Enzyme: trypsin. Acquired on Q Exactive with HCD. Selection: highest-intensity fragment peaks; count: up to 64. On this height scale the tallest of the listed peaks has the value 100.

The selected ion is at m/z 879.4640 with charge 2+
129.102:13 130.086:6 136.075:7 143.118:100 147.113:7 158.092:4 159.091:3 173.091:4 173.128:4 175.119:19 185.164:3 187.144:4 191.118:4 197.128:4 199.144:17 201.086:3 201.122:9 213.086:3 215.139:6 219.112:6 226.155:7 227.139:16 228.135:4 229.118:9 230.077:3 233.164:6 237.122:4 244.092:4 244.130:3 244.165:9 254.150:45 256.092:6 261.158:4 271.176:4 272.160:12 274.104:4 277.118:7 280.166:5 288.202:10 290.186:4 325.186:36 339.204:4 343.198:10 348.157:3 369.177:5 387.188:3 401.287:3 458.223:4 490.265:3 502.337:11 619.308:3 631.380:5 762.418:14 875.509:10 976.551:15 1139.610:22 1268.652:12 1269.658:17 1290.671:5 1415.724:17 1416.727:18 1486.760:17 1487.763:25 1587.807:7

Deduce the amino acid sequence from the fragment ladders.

Neutral mass 1756.913 Da (precursor m/z 879.4640, 2+).

The y ladder begins at 19.018 (water plus a proton) and is read from the C-terminus:
y1 175.119: +156.101 = R
y2 288.202: +113.083 = L/I
y3 401.287: +113.085 = L/I
y4 502.337: +101.050 = T
y5 631.380: +129.043 = E
y6 762.418: +131.038 = M
y7 875.509: +113.091 = L/I
y8 976.551: +101.042 = T
y9 1139.610: +163.059 = Y
y10 1268.652: +129.042 = E
y11 1415.724: +147.072 = F
y12 1486.760: +71.036 = A
y13 1587.807: +101.047 = T
Subtracting the last y ion from MH+: 170.11 = L/I with the terminal +57.02

b series, N-terminal end first, starting from the mass of a proton (1.007):
b(n) 272.160: +271.153 = a stretch of undetermined residues
b(n) 343.198: +71.038 = A
b(n) 490.265: +147.067 = F
b(n) 619.308: +129.043 = E

Peptide matched to the spectrum: (+57.02)-LTAFEYTIMETLIR, computed mass 1756.907 Da. The masses do not tell L from I, so that choice is not read from the ladders.

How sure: 85%
What each peak is: immonium Y 136.08, a1 143.12, y1-NH3 158.09, int(TA) 173.09, y1 175.12, int(TI-CO) 187.14, int(AF-CO) 191.12, int(TI-H2O) 197.13, int(TI) 215.14, int(AF) 219.11, a2 244.17, b2-H2O 254.15, y2-NH3 271.18, b2 272.16, int(FE) 277.12, y2 288.20, b3-H2O 325.19, b3 343.20, int(AFE) 348.16, y3 401.29, b4 490.27, y4 502.34, b5 619.31, y5 631.38, y6 762.42, y7 875.51, y8 976.55, y9 1139.61, y10 1268.65, y10 isotope 1269.66, y11 1415.72, y11 isotope 1416.73, y12 1486.76, y12 isotope 1487.76, y13 1587.81